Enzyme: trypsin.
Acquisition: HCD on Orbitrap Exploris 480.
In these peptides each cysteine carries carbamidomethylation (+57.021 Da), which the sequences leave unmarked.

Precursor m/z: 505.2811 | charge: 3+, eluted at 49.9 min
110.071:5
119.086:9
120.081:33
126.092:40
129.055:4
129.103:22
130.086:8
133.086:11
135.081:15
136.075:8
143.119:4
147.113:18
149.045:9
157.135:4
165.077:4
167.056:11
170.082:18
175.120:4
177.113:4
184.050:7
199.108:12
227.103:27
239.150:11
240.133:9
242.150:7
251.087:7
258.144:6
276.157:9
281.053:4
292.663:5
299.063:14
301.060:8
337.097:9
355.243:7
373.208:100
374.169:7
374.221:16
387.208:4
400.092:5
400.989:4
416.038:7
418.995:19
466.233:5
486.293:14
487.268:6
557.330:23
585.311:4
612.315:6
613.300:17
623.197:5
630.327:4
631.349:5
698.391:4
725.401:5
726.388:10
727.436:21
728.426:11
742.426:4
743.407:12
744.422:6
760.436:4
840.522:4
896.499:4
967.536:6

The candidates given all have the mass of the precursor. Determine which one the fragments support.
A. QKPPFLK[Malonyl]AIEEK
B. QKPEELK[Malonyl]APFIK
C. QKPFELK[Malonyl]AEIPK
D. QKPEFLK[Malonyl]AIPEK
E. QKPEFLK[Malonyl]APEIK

Answer: D

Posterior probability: 99%
Peak identities: 147.113 y1 | 276.157 y2 | 373.208 y3 | 486.293 y4 | 557.330 y5 | 630.327 b5 | 743.407 b6 | 129.103 y1-H2O | 130.086 y1-NH3 | 258.144 y2-H2O | 239.150 b2-H2O | 240.133 b2-NH3 | 120.081 b2-H2O++ | 466.233 b4-NH3 | 612.315 b5-H2O | 613.300 b5-NH3 | 725.401 b6-H2O | 726.388 b6-NH3 | 199.108 int(PE-CO) | 227.103 int(PE) | 374.169 int(PEF)